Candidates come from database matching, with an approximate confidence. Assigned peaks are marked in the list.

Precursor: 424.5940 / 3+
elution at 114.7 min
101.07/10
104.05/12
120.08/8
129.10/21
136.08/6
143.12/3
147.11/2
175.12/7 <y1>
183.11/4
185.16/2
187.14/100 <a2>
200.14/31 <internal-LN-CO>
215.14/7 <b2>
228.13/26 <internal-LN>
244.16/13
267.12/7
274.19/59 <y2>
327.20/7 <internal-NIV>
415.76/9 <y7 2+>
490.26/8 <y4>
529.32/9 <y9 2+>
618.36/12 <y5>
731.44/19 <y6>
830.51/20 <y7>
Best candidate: TLNIVLKTDVR
ID confidence: 99%
Modified residues: none | Formula: C56H102N16O17 | Monoisotopic mass: 1270.7609 Da | Cleavages seen: 7 of 10 | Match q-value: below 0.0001 | Measured neutral mass: 1270.760 Da | Order not shown by the fragments: T1-L2, N3-I4, T8-D9

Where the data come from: Source species: Pseudomonas putida KT2440. Cleaved with trypsin. Source instrument: LTQ Orbitrap XL.